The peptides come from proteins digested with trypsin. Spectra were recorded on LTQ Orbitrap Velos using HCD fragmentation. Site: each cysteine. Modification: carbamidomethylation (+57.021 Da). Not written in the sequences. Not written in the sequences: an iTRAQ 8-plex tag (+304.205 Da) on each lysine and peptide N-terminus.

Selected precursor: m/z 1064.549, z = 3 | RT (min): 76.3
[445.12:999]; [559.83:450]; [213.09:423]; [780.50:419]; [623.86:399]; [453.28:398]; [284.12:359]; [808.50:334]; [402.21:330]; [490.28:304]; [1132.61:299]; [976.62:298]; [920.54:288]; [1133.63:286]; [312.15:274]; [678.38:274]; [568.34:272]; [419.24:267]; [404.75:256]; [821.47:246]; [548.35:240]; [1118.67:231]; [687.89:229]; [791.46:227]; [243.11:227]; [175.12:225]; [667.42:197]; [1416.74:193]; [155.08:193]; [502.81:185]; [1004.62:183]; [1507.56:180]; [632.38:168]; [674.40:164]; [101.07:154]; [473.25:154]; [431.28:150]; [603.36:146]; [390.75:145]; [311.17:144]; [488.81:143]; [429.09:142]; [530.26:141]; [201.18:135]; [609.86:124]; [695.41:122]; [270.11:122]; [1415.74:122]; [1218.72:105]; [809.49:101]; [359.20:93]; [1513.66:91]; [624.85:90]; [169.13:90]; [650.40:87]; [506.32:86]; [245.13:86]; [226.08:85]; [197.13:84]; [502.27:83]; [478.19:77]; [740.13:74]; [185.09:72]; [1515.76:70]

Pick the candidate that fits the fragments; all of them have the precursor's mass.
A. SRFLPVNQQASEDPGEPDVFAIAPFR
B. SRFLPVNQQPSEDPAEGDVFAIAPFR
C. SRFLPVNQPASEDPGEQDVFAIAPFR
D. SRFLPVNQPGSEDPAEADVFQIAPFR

Option A.

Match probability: 99%
Fragment assignments: 101.07 [immonium Q], 155.08 [int(PG)], 169.13 [int(PV-CO)], 175.12 [y1], 185.09 [int(DP-CO)], 197.13 [int(PV)], 213.09 [int(DP)], 243.11 [int(NQ)], 245.13 [int(PF)], 270.11 [int(DPG)], 284.12 [int(PGE)], 311.17 [int(PVN)], 312.15 [int(PDV)], 402.21 [y3-NH3], 404.75 [b4(2+)], 419.24 [y3], 453.28 [b5(2+)], 473.25 [y4-NH3], 490.28 [y4], 502.81 [b6(2+)], 530.26 [int(PDVFA)], 548.35 [b2], 559.83 [b7(2+)], 603.36 [y5], 623.86 [b8(2+)], 667.42 [a3], 674.40 [y6], 678.38 [b3-NH3], 687.89 [b9(2+)], 695.41 [b3], 780.50 [a4], 791.46 [b4-NH3], 808.50 [b4], 809.49 [b4 iso1], 821.47 [y7], 920.54 [y8], 976.62 [a6], 1004.62 [b6], 1118.67 [b7], 1132.61 [y10], 1133.63 [y10 iso1], 1415.74 [y13], 1416.74 [y13 iso1]